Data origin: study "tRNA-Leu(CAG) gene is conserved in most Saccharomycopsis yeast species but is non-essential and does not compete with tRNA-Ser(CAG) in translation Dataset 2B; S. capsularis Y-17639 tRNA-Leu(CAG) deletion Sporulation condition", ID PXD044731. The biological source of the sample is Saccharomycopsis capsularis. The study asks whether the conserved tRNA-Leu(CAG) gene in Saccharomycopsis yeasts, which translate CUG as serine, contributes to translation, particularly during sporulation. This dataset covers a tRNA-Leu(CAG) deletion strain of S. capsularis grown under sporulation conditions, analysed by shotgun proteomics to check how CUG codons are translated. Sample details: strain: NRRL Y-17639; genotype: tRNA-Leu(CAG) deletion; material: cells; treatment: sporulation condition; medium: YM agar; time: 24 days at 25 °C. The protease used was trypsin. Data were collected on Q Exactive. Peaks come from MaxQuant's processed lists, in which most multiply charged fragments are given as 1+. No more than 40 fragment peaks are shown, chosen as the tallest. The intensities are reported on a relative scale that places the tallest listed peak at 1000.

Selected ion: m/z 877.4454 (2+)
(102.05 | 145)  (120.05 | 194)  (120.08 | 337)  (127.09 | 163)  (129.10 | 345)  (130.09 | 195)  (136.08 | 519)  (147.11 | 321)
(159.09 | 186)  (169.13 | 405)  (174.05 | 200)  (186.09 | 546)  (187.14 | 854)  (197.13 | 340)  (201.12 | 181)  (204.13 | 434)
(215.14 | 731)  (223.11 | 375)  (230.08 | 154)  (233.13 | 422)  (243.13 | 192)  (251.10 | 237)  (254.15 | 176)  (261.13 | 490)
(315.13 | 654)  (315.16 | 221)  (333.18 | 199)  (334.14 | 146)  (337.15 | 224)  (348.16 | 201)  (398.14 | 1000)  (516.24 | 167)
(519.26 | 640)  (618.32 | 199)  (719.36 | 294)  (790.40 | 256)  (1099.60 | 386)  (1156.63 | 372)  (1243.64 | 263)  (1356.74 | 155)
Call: SYM(ox)LSGPVLATVWEGK (secure)
Mods: oxidation on M3
Molecular formula: C80H124N18O24S
Mass error: +0.3 ppm
Explained intensity: 64%
Cleavages seen: 10 of 15
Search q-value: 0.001
Source protein: Nucleoside diphosphate kinase (DASC09_031640, A0AAV5QMH7)
Position in protein: 66-81
Measured neutral mass: 1752.876 Da
Stretches of unproven order: S1-Y2, L4-S5, G6-L9
Peak labels: 147.11 y1 | 204.13 y2 | 333.18 y3 | 519.26 y4 | 618.32 y5 | 719.36 y6 | 790.40 y7 | 1156.63 y11 | 1356.74 y13 | 251.10 b2 | 398.14 b3 | 129.10 y1-H2O | 130.09 y1-NH3 | 315.16 y3-H2O | 334.14 b3-CH4SO | 223.11 a2 | 169.13 int(PV-CO) | 197.13 int(PV) | 201.12 int(LS) | 233.13 int(M(ox)L-CO) | 254.15 int(GPV) | 261.13 int(M(ox)L) | 348.16 int(M(ox)LS) | 516.24 int(TVWE) | 102.05 Imm-E | 136.08 Imm-Y | 159.09 Imm-W